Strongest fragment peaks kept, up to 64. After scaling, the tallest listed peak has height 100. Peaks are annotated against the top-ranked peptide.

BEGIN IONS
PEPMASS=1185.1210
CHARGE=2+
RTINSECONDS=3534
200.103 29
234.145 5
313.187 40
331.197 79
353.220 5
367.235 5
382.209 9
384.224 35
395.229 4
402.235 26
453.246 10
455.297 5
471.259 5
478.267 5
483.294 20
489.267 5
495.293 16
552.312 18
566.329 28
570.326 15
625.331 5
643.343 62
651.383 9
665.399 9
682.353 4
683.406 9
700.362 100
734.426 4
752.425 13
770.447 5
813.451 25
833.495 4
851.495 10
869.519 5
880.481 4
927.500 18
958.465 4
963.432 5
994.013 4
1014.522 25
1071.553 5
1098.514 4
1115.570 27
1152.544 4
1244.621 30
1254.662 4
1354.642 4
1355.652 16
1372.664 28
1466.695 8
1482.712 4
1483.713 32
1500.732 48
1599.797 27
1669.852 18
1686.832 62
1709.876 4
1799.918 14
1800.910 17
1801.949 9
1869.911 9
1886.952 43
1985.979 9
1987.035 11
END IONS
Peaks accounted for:
700.362 y8
331.197 y3
643.343 y7
1686.832 y17
1500.732 y15
1886.952 y19
313.187 b3
384.224 b4
1483.713 y15-NH3
1244.621 y13
200.103 b2
1372.664 y14
1599.797 y16
1115.570 y12
402.235 y4
813.451 y9
1014.522 y11
483.294 b5
552.312 b6-H2O
927.500 y10
1800.910 y18 13C
1355.652 y14-NH3
570.326 b6
1799.918 y18
752.425 b8-H2O
851.495 b9-H2O
665.399 b7-H2O
382.209 internal NLGP
1869.911 y19-NH3
683.406 b7
489.267 y5
770.447 b8
471.259 y5-H2O
625.331 y7-H2O
234.145 y2
869.519 b9
455.297 a5
1254.662 b12
1482.712 y15-H2O
682.353 y8-H2O
1709.876 b17-NH3
Proposed peptide: AQLAVSLSVQQETSNLGPGSAPSK
How sure: confident
Modifications: none; Formula: C100H169N29O37; Share of listed intensity explained: 84%; Cleavages seen: 20 of 23; Protein: Pre-mRNA cleavage complex 2 protein Pcf11 (PCF11, O94913); Organism: Homo sapiens; Order not shown by the fragments: A1-Q2, P18-G19, S23-K24

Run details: Organism: Homo sapiens. Sample conditions: strain: U2OS; treatment: hydroxyurea; time: 2 h; extract: His10-SUMO-2 conjugate purification (denaturing). Peptides were produced with trypsin as the protease. How were the ions fragmented? By HCD.